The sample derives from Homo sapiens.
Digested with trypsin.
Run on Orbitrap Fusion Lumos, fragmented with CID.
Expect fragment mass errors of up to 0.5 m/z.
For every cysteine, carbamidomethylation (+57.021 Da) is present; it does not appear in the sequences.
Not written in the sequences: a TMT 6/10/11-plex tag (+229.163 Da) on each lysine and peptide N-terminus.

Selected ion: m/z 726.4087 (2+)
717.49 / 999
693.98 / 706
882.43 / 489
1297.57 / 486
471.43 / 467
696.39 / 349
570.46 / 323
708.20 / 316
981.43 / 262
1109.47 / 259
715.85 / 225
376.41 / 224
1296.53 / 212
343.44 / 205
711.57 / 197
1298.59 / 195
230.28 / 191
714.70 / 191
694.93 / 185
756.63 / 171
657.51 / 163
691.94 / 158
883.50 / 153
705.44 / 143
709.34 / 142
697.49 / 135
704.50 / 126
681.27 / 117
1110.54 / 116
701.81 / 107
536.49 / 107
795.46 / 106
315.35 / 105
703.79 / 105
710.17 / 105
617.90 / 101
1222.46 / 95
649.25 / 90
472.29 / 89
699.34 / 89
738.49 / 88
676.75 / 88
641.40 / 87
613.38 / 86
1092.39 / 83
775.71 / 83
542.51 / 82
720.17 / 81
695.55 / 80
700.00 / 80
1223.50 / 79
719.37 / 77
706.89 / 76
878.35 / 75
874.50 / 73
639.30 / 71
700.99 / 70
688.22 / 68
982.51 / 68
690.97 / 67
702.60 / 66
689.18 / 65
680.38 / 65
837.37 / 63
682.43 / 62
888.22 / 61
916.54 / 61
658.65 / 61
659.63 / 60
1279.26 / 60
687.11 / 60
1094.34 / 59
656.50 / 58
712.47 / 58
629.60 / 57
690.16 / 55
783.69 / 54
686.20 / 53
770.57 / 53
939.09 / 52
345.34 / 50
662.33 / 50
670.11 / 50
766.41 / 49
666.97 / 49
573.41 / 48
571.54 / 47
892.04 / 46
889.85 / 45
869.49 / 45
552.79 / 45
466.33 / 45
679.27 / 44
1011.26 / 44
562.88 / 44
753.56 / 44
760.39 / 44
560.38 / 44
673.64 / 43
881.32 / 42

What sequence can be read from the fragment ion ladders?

Precursor (2+) at m/z 726.4087: neutral mass 1450.803 Da.

Reading the y ions from the C-terminus, with water plus a proton (19.018) as the start:
y1 376.41: +357.39 = K(+229.16)
y2 536.49: +160.08 = C(+57.02)
y3 696.39: +159.90 = C(+57.02)
y4 795.46: +99.07 = V
y5 882.43: +86.97 = S
y6 981.43: +99.00 = V
y7 1109.47: +128.04 = Q
The whole peptide (MH+) lies 342.34 above the last y ion, matching L/I with the terminal +229.16

Starting from a proton (1.007), the b series reads from the N-terminus:
b1 343.44: +342.43 = L/I with the terminal +229.16
b2 471.43: +127.99 = Q
b3 570.46: +99.03 = V
b4 657.51: +87.05 = S
b5 756.63: +99.12 = V
b6 916.54: +159.91 = C(+57.02)
How far from the last b ion to MH+ minus water? 517.26 = a mass that would fit C(+57.02) + K(+229.16)

The peptide LQVSVCCK is the match, with a theoretical mass of 1450.804 Da. Note that the steps do not separate L from I.

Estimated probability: 99%
Matched peaks: a1 = 315.35; b1 = 343.44; y1 = 376.41; b2 = 471.43; b2 13C = 472.29; y2 = 536.49; a3 = 542.51; b3 = 570.46; b3 13C = 571.54; b4 = 657.51; b4 13C = 658.65; y3 = 696.39; y3 13C = 697.49; p-H2O^2 = 717.49; b5-H2O = 738.49; b5 = 756.63; y4 = 795.46; y5 = 882.43; y5 13C = 883.50; b6 = 916.54; y6 = 981.43; y6 13C = 982.51; y7 = 1109.47; y7 13C = 1110.54